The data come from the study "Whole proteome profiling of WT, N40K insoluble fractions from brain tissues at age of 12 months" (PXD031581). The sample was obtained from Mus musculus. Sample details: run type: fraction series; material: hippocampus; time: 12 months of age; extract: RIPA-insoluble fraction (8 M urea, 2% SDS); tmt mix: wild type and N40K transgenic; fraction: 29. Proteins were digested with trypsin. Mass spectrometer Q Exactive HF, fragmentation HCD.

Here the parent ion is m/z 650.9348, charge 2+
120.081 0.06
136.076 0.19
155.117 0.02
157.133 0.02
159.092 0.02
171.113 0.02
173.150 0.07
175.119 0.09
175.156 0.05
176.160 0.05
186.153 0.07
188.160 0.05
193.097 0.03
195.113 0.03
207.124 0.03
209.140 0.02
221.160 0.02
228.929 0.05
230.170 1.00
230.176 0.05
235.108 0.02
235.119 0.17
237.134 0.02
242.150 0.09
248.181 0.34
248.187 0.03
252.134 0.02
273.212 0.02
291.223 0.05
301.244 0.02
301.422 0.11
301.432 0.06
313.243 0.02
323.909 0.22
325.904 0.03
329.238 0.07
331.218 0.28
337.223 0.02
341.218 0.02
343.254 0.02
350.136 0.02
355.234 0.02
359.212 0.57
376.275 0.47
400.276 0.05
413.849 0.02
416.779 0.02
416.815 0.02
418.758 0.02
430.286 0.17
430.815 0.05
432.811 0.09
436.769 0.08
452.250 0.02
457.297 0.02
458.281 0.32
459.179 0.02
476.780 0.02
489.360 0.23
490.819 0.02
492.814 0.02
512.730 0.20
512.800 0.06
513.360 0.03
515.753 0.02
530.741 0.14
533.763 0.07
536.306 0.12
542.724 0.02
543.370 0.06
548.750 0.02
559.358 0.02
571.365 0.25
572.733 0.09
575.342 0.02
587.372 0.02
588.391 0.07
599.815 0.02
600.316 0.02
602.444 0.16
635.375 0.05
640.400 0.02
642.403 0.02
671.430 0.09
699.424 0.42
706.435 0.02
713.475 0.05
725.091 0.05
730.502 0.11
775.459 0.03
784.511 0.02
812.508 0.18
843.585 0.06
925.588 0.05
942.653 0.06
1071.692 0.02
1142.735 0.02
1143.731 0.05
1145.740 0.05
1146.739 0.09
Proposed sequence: (tmt)-EVLQLLK(tmt)
Chance of being right: 0.25
Alternatives: (tmt)-EVLQILK(tmt) (confidence 0.25); (tmt)-EVIQILK(tmt) (confidence 0.25); (tmt)-EVIQLIK(tmt) (confidence 0.25)
I/L variants: identical fragment masses.
Observed mass: 1299.855 Da
Marked peaks (first sequence):
m/z 376.28: y1
m/z 489.36: y2
m/z 602.44: y3
m/z 730.50: y4
m/z 843.59: y5
m/z 942.65: y6
m/z 359.21: b1
m/z 458.28: b2
m/z 571.37: b3
m/z 699.42: b4
m/z 812.51: b5
m/z 925.59: b6
m/z 713.48: y4-NH3
m/z 331.22: a1
m/z 430.29: a2
m/z 543.37: a3
m/z 671.43: a4
m/z 784.51: a5
m/z 341.22: int(VLQ)
m/z 355.23: int(LQL)
m/z 230.17: tag ion